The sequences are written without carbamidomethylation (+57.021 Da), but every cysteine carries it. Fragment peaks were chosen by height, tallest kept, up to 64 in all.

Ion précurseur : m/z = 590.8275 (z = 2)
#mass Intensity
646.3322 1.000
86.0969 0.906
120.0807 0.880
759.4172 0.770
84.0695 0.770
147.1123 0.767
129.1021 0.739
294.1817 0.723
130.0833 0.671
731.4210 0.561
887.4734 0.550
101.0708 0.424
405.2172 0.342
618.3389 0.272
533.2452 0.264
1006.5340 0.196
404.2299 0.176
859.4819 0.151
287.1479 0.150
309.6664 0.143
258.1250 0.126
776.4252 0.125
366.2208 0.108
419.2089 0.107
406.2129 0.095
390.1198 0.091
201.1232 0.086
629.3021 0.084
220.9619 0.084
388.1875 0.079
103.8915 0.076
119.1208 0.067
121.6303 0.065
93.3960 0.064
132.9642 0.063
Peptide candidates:
1. FRDNLIQFK (confidence 99%)
Elemental formula: C55H85N15O14; Intensity explained: 76%; Cleavages seen: 6 of 8; Species: Streptococcus pneumoniae; Observed mass: 1179.640 Da; Residues whose order the peaks leave open: F1-D3
Peaks accounted for:
86.0969 imm. L/I
101.0708 imm. Q
120.0807 imm. F
129.1021 y1-18
147.1123 y1
258.1250 b4-18(2+)
287.1479 b2-17
294.1817 y2
404.2299 y3-18
405.2172 y3-17
419.2089 b3
533.2452 b4
618.3389 a5
629.3021 b5-17
646.3322 b5
731.4210 a6
759.4172 b6
859.4819 a7
887.4734 b7

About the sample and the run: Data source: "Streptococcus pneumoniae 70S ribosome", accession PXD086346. The analysed material came from Streptococcus pneumoniae TIGR4. Conditions of this sample: strain: TIGR4; material: purified 70S ribosome; genotype: wild type; extract: in-gel trypsin digest, three gel slices. Enzyme used for proteolysis: trypsin. MS/MS acquired on Q Exactive HF.